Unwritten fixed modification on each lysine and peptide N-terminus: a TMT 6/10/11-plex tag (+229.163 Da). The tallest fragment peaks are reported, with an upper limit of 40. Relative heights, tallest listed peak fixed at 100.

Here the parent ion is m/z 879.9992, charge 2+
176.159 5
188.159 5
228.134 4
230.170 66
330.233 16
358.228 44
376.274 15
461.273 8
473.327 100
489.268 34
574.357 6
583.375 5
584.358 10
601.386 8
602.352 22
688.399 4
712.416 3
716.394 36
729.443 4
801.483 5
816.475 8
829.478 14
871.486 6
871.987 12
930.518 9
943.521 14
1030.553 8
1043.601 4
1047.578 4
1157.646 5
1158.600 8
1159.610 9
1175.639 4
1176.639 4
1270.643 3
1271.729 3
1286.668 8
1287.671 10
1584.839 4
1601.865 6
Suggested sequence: QMLNLNSQQPK [almost certain, 99%]
Modified residues: only the fixed ones
Monoisotopic mass: 1757.9864 Da
Intensity explained: 93%
Backbone bonds with an ion: 10 of 10
Precursor neutral mass: 1757.984 Da
Residues whose order the peaks leave open: none
Peak labels:
* 473.327 = y2
* 230.170 = whole tag
* 358.228 = b1
* 716.394 = b4
* 489.268 = b2
* 602.352 = b3
* 330.233 = a1
* 376.274 = y1
* 943.521 = b6
* 829.478 = b5
* 871.987 = parent-NH3++ isotope
* 1287.671 = b9 isotope
* 584.358 = y3-NH3
* 930.518 = y6
* 1159.610 = b8 isotope
* 816.475 = y5
* 461.273 = a2
* 1158.600 = b8
* 1286.668 = b9
* 601.386 = y3
* 1030.553 = b7
* 871.486 = parent-NH3++
* 574.357 = a3
* 583.375 = y3-H2O
* 801.483 = a5
* 1157.646 = y8
* 1043.601 = y7
* 688.399 = a4
* 729.443 = y4
* 228.134 = LN internal
* 712.416 = y4-NH3

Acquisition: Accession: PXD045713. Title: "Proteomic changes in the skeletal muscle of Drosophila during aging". The specimen is from Drosophila melanogaster. Experimental condition: run type: fraction series; strain: w1118; material: thorax (skeletal muscle), male; mixed conditions: age 1 week and 8 weeks; fraction: 4. The peptides come from proteins digested with trypsin. How were the spectra acquired? On Orbitrap Fusion, using HCD.